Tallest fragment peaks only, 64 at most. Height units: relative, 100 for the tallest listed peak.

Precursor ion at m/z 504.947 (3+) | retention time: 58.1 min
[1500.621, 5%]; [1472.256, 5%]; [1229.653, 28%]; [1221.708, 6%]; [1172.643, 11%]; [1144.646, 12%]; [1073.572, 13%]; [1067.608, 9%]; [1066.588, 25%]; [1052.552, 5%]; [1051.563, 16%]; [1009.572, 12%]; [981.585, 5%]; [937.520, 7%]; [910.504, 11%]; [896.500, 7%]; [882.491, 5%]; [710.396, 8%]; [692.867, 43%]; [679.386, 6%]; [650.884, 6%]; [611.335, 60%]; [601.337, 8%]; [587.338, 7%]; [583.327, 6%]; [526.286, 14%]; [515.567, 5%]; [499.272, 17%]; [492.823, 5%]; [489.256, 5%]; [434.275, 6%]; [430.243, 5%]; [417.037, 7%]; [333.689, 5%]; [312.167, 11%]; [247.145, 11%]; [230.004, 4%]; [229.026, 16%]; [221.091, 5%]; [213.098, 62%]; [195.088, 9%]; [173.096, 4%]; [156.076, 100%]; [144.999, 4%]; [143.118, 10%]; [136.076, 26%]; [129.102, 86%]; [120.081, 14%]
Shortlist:
1) KYGINNIRELVGH	very strong
Calculated mass: 1511.8209 Da
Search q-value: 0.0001
Protein: Phenylalanine--tRNA ligase alpha subunit (FARSA, Q9Y285)
Residues: 468-480
Species: Homo sapiens
Neutral mass: 1511.819 Da
Order not shown by the fragments: G3-I4, N6-I7, R8-L10
Peak identities:
| m/z | ion |
|---|---|
| 136.076 | imm Y |
| 156.076 | y1 |
| 195.088 | y2-H2O |
| 213.098 | y2 |
| 221.091 | internal YG |
| 312.167 | y3 |
| 499.272 | prec-NH3 3+ |
| 526.286 | y9 2+ |
| 601.337 | b10 2+ |
| 611.335 | y11 2+ |
| 679.386 | b12 2+ |
| 692.867 | y12 2+ |
| 710.396 | y6 |
| 937.520 | y8 |
| 1051.563 | y9 |

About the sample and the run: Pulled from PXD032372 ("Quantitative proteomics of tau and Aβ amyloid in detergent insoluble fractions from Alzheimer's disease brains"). The sample was sourced from Homo sapiens. The protease here was Lys-N. Tandem mass spectra were obtained on Orbitrap Eclipse by means of HCD fragmentation.